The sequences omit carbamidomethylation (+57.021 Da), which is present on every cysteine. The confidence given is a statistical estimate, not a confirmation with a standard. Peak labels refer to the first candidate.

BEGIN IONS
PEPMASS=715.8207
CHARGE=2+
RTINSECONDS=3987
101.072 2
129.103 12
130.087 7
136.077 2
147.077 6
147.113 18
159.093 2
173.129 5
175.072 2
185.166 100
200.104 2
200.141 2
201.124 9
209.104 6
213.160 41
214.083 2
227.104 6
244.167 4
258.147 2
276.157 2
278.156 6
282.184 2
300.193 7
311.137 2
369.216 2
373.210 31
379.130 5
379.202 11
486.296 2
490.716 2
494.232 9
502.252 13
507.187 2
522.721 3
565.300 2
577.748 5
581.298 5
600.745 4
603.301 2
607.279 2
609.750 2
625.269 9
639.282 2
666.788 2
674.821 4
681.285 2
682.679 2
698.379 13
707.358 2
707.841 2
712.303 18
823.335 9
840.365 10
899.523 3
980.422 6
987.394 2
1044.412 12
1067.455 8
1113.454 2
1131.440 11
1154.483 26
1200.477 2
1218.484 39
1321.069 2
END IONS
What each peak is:
ion	m/z
y1 +K	147.113
y2 +M	278.156
y3 +T	379.202
y4 +D	494.232
y5 +M	625.269
y6 +S	712.303
y7 +Q	840.365
y8 +M[+15.9949]	987.394
y9 +G	1044.412
y9++	522.721
y10 +S	1131.440
y11 +S	1218.484
y11++	609.750
b2 +VI	213.160
b3 +S	300.193
y1-H2O	129.103
y1-NH3	130.087
y7-NH3	823.335
y9-CH4SO	980.422
y9-CH4SO++	490.716
y10-CH4SO	1067.455
y10-H2O	1113.454
y11-CH4SO	1154.483
y11-H2O	1200.477
y11-CH4SO++	577.748
y11-H2O++	600.745
b3-H2O	282.184
b4-H2O	369.216
a2	185.166
int SS-CO	147.077
int IS-CO	173.129
int SS	175.072
int IS	201.124
int SSGM[+15.9949]	379.130
Q immonium	101.072
Match: VISSGM[+15.9949]QSMDTMK (confidence 0.99)
PTMs: oxidation on M6; Molecular formula: C56H99N15O22S3; Explained intensity: 77%; Cleavages seen: 11 of 12; From protein: N-acetylneuraminate-9-phosphate synthase (NANS, Q9NR45)

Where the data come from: The biological source of the sample is Homo sapiens. Recorded for this sample: material: colorectal tissue, microdissected cells (FFPE); clinical group: normal mucosa. These are HCD spectra.